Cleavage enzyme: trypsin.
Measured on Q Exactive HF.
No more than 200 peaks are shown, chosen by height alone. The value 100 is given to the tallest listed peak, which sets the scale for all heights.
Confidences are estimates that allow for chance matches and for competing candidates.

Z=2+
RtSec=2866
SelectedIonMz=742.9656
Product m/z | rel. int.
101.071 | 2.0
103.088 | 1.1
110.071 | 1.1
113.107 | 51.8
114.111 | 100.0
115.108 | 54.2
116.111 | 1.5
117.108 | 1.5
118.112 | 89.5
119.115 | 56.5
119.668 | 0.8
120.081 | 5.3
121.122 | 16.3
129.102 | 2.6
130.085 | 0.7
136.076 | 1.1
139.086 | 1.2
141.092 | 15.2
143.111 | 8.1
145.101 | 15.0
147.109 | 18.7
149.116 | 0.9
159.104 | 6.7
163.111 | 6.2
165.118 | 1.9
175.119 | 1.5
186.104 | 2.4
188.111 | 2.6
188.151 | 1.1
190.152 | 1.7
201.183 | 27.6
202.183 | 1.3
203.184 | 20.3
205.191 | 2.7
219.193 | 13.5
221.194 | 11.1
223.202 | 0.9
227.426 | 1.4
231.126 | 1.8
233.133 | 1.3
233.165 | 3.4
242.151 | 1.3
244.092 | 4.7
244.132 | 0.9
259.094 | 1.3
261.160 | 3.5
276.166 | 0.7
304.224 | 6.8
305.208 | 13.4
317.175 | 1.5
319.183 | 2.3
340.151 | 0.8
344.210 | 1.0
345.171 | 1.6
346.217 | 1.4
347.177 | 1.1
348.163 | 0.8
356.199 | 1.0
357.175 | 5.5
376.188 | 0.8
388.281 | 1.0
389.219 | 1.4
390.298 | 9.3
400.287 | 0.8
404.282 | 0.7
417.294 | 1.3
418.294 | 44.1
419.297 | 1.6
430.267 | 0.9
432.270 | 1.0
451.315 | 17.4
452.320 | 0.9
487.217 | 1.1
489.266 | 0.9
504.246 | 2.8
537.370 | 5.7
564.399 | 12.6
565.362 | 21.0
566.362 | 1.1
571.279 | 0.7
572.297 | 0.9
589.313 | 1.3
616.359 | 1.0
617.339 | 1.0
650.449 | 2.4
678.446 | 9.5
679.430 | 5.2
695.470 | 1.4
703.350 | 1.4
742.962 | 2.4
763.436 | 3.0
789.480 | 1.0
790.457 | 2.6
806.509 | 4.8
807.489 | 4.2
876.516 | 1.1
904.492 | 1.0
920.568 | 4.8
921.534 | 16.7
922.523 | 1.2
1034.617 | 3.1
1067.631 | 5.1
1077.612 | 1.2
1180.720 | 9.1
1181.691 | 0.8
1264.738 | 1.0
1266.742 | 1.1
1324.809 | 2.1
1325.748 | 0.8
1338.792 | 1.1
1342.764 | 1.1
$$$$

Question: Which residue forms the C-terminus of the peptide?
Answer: Lysine (K).

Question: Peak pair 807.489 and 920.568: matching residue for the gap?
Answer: The gap amounts to 113.079; the matching residue is leucine or isoleucine (L/I) at residue mass 113.084.

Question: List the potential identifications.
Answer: {"[+304.2054]-IFLQDIK[+304.2054]": 0.99}

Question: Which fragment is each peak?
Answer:
101.071 immonium Q
113.107 reporter ion
114.111 reporter ion
115.108 reporter ion
116.111 reporter ion
117.108 reporter ion
118.112 reporter ion
119.115 reporter ion
121.122 reporter ion
357.175 internal LQD
389.219 internal FLQ
390.298 a1+
418.294 b1+
419.297 b1+ 13C
451.315 y1+
452.320 y1+ 13C
504.246 internal FLQD
537.370 a2+
564.399 y2+
565.362 b2+
566.362 b2+ 13C
650.449 a3+
678.446 b3+
679.430 y3+
742.962 precursor++
789.480 b4-NH3+
790.457 y4-NH3+
806.509 b4+
807.489 y4+
904.492 b5-NH3+
920.568 y5+
921.534 b5+
1034.617 b6+
1067.631 y6+